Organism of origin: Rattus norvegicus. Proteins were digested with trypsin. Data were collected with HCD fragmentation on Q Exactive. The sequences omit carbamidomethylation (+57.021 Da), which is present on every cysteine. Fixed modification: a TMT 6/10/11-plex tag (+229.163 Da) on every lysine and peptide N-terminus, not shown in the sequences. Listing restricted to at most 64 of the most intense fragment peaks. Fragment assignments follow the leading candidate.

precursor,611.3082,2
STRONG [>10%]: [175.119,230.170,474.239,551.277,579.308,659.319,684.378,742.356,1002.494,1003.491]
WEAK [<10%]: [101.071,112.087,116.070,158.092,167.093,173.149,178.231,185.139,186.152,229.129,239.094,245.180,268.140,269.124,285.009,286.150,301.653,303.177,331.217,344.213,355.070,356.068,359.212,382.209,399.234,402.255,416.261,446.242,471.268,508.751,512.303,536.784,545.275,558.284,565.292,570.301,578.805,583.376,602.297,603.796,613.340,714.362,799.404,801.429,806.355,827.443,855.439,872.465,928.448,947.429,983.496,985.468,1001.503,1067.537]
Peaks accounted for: imm(Q) at 101.071; imm(R-NH3) at 112.087; y1-NH3 at 158.092; y1 at 175.119; cleaved tag at 230.170; y2-NH3 at 286.150; y2 at 303.177; a1 at 331.217; b1 at 359.212; y3-NH3 at 399.234; y3 at 416.261; a2 at 446.242; b2 at 474.239; b3 at 545.275; parent-CH4SO++ at 579.308; b4 at 602.297; y6-CH4SO at 613.340; b5 at 659.319; y7-CH4SO at 684.378; b6-CH4SO at 742.356; y8-CH4SO at 799.404; b6 at 806.355; b7-CH4SO at 855.439; b8-CH4SO at 983.496
Interpretation: EDAGGM[Oxidation]IQR (very high)
Mods: oxidation on M6; Precursor mass error: -0.3 ppm; Share of listed intensity explained: 61%; Bonds covered: 8 of 8; Order not shown by the fragments: none